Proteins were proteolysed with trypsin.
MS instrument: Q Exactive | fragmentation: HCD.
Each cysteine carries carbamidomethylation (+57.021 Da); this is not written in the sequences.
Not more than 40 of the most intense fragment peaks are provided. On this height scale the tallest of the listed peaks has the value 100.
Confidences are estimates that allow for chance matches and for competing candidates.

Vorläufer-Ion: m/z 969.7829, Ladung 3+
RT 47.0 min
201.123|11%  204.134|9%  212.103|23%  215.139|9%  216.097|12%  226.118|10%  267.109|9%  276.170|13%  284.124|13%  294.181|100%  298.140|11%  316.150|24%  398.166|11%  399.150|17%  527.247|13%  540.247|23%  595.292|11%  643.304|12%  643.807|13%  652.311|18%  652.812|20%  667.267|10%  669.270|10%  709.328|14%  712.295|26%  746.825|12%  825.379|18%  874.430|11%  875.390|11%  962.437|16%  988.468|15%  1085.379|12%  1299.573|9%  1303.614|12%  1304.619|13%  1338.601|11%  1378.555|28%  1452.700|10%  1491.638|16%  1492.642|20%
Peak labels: 294.181 (y2), 540.247 (y4), 712.295 (y6), 825.379 (y7), 962.437 (y8), 1378.555 (y12), 1491.638 (y13), 212.103 (b2), 398.166 (b4), 875.390 (b8), 988.468 (b9), 1303.614 (b12), 652.311 (b12^2+), 276.170 (y2-H2O), 643.304 (b12-H2O^2+), 201.123 (int(LS)), 284.124 (int(PGE)), 298.140 (int(LSD-H2O)), 316.150 (int(LSD)), 399.150 (int(PGED)), 527.247 (int(PGEDK)), 643.807 (b12-H2O^2+ isotope), 652.812 (b12^2+ isotope), 1304.619 (b12 isotope), 1492.642 (y13 isotope)
Best hit: NPGEDKYAILSDILGDEDHLGDMDFK 85%; else NPGEEKYAVLSDILGDEDHLGDMDFK 5%
PTMs: none | Molecular formula: C126H191N31O46S | Precursor mass error: -0.4 ppm | Intensity explained: 76% | Bond coverage: 12 of 25 | Residues whose order the peaks leave open: N1-P2, G3-E4, D5-A8, L10-D12, G15-D18, G21-D22, M23-D24, F25-K26